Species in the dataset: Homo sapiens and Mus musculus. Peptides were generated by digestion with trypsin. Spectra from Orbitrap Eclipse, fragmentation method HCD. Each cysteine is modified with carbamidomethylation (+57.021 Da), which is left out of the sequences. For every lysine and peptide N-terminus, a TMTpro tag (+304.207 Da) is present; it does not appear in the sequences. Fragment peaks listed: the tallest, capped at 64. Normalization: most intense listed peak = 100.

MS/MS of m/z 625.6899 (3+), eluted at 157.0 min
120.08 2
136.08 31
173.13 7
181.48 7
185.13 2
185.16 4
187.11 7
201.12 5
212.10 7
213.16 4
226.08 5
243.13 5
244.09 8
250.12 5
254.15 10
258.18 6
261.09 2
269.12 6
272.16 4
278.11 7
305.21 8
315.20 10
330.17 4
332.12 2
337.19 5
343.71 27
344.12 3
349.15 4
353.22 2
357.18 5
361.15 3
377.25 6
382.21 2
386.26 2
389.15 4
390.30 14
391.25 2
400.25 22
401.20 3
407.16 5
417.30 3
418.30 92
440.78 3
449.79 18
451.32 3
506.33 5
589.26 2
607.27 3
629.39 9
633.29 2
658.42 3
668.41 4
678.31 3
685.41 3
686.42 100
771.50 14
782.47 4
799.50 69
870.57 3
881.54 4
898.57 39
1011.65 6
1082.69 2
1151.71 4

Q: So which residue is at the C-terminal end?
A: P = proline.

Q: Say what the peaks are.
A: 187.11 y2 | 418.30 b1 | 629.39 b3 | 686.42 b4 | 799.50 b5 | 898.57 b6 | 1011.65 b7 | 1082.69 b8 | 668.41 b4-H2O | 782.47 b5-NH3 | 881.54 b6-NH3 | 1151.71 b9-H2O | 390.30 a1 | 658.42 a4 | 771.50 a5 | 870.57 a6 | 173.13 int(SL-CO) | 185.13 int(IA) | 185.16 int(LV-CO) | 201.12 int(SL) | 212.10 int(PN) | 213.16 int(LV) | 226.08 int(EN-H2O) | 243.13 int(LE) | 244.09 int(EN) | 250.12 int(NY-CO) | 254.15 int(IAS-H2O) | 269.12 int(PNG) | 272.16 int(IAS) | 278.11 int(NY) | 330.17 int(SLE) | 349.15 int(NYA) | 357.18 int(LEN) | 382.21 int(PNGL) | 389.15 int(ENY-H2O) | 401.20 int(ASLE) | 407.16 int(ENY) | 136.08 imm. Y | 305.21 cleaved tag

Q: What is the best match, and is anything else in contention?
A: LPNGLVIASLENYAP (0.99)

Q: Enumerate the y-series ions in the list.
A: y2.

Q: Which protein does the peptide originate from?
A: Cytochrome b-c1 complex subunit 2, mitochondrial (Uqcrc2, Q9DB77, Mus musculus), residues 43 to 57.

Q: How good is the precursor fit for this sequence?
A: The theoretical value, m/z 625.6897, yields a relative error of +0.2 ppm.

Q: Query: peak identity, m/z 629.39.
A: The peak at m/z 629.39 comes from b3, that is, the first 3 residues (LPN), charge 1+.